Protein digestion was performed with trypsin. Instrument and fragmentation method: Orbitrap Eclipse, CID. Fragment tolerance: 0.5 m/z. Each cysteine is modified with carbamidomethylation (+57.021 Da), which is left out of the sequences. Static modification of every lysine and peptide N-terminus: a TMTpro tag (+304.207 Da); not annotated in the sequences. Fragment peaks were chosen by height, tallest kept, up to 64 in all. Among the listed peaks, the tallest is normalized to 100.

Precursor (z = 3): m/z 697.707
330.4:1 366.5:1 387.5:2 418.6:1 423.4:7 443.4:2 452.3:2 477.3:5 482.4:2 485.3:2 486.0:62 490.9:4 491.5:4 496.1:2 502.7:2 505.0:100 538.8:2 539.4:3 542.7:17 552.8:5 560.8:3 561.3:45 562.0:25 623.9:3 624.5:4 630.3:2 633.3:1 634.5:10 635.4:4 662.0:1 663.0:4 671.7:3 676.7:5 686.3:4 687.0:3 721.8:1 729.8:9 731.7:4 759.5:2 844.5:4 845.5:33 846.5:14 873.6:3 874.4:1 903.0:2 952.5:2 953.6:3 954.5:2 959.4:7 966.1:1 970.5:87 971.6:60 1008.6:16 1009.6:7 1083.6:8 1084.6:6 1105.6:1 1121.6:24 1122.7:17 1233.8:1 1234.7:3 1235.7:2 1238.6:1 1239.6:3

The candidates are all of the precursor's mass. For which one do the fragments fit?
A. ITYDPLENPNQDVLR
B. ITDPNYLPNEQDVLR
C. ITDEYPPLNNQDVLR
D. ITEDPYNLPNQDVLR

B, ITDPNYLPNEQDVLR. Counting the matched b and y ions gives 6 for A, 17 for B, 9 for C and 5 for D.

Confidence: almost certain
Annotated peaks: 873.6 [y(7)]; 970.5 [y(8)]; 486.0 [y(8)²⁺]; 1083.6 [y(9)]; 542.7 [y(9)²⁺]; 623.9 [y(10)²⁺]; 729.8 [y(12)²⁺]; 634.5 [b(3)]; 845.5 [b(5)]; 1008.6 [b(6)]; 505.0 [b(6)²⁺]; 1121.6 [b(7)]; 561.3 [b(7)²⁺]; 635.4 [b(3) 13C]; 846.5 [b(5) 13C]; 874.4 [y(7) 13C]; 971.6 [y(8) 13C]; 1009.6 [b(6) 13C]; 1084.6 [y(9) 13C]; 1122.7 [b(7) 13C]